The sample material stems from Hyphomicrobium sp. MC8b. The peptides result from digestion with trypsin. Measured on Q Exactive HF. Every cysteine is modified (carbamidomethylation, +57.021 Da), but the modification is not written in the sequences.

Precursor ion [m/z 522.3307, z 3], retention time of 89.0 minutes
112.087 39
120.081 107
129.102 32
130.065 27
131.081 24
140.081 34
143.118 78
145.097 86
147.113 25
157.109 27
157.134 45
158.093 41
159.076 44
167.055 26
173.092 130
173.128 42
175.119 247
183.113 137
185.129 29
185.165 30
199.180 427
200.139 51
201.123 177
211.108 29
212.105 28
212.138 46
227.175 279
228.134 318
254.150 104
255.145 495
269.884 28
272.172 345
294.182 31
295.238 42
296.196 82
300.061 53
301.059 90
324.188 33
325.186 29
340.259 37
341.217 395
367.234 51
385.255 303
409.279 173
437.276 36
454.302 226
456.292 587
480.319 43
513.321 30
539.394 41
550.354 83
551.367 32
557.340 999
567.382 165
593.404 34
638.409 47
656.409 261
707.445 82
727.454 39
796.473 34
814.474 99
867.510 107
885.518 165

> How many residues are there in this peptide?
Number of residues: 15.

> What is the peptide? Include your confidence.
LLLNLIASAVTALPR
Chance of being right: 99%
Could also be: none found

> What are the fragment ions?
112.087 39 immonium R-NH3
120.081 107 unknown
129.102 32 unknown
130.065 27 unknown
131.081 24 internal AS-CO
140.081 34 unknown
143.118 78 unknown
145.097 86 internal TA-CO
147.113 25 unknown
157.109 27 y(1)-H2O
157.134 45 internal IA-CO
158.093 41 y(1)-NH3
159.076 44 internal AS
167.055 26 unknown
173.092 130 internal TA
173.128 42 internal VT-CO
175.119 247 y(1)
183.113 137 internal VT-H2O
185.129 29 internal IA
185.165 30 unknown
199.180 427 a(2)
200.139 51 internal LN-CO
201.123 177 internal VT
211.108 29 unknown
212.105 28 unknown
212.138 46 unknown
227.175 279 b(2)
228.134 318 internal LN
254.150 104 unknown
255.145 495 y(2)-NH3
269.884 28 unknown
272.172 345 y(2)
294.182 31 unknown
295.238 42 unknown
296.196 82 unknown
300.061 53 unknown
301.059 90 unknown
324.188 33 unknown
325.186 29 unknown
340.259 37 b(3)
341.217 395 internal LLN
367.234 51 unknown
385.255 303 y(3)
409.279 173 unknown
437.276 36 b(4)-NH3
454.302 226 b(4)
456.292 587 y(4)
480.319 43 unknown
513.321 30 unknown
539.394 41 a(5)
550.354 83 b(5)-NH3
551.367 32 unknown
557.340 999 y(5)
567.382 165 b(5)
593.404 34 unknown
638.409 47 unknown
656.409 261 y(6)
707.445 82 unknown
727.454 39 unknown
796.473 34 y(8)-H2O
814.474 99 y(8)
867.510 107 y(9)-H2O
885.518 165 y(9)